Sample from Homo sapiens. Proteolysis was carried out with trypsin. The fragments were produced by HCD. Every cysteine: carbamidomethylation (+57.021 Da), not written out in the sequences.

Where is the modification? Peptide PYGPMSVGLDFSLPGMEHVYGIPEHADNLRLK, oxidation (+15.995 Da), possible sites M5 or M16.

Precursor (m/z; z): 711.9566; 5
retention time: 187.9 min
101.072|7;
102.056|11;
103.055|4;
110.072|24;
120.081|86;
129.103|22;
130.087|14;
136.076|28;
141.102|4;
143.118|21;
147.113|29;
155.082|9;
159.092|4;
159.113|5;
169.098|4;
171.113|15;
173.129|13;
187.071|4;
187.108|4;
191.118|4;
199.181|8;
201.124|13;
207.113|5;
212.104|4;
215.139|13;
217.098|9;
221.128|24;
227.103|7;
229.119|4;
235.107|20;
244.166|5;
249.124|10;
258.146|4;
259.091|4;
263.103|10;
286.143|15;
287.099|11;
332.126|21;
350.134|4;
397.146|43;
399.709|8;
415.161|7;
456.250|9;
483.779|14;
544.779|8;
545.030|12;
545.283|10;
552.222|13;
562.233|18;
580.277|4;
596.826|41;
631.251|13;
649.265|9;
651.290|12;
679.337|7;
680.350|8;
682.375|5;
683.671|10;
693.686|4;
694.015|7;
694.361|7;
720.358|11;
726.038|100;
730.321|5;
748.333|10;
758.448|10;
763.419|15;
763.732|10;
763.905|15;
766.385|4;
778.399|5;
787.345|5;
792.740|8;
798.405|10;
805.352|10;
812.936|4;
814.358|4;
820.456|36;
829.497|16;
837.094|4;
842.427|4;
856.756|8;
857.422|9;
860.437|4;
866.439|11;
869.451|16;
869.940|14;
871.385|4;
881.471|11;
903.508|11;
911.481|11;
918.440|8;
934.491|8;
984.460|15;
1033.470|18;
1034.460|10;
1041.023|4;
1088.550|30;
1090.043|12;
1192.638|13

M5 bears the modification, and the peptide is PYGPM[Oxidation]SVGLDFSLPGMEHVYGIPEHADNLRLK. With the modification on M5 there is a fit to b5 at 562.233, y19^3 at 726.038 and y19^2 at 1088.550; with it on M16 there is not.

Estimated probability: 99%
Peak assignments: {"y1": 147.11, "y6": 758.45, "y7": 829.50, "y8^2": 483.78, "y10": 1192.64, "y10^2": 596.83, "y13^2": 763.42, "y14^2": 812.94, "y15^2": 881.47, "y18^3": 693.69, "y19^2": 1088.55, "y19^3": 726.04, "y20^3": 763.73, "y21^3": 792.74, "b5": 562.23, "b6": 649.27, "b7": 748.33, "b8": 805.35, "b9": 918.44, "b10": 1033.47, "y1-H2O": 129.10, "y1-NH3": 130.09, "b6-H2O": 631.25, "b7-H2O": 730.32, "b8-H2O": 787.35, "GL-CO internal": 143.12, "GP internal": 155.08, "SV-CO internal": 159.11, "SV-H2O internal": 169.10, "GL internal": 171.11, "SL-CO internal": 173.13, "AD internal": 187.07, "SV internal": 187.11, "SL internal": 201.12, "FS-CO internal": 207.11, "FS-H2O internal": 217.10, "PE internal": 227.10, "LD internal": 229.12, "FS internal": 235.11, "DF internal": 263.10, "PM[Oxidation]S internal": 332.13, "DFS internal": 350.13, "PGME internal": 415.16, "PGMEH internal": 552.22, "PGMEHV internal": 651.29, "Imm-E": 102.06, "Imm-H": 110.07, "Imm-F": 120.08, "Imm-Y": 136.08, "y18^3+i": 694.02}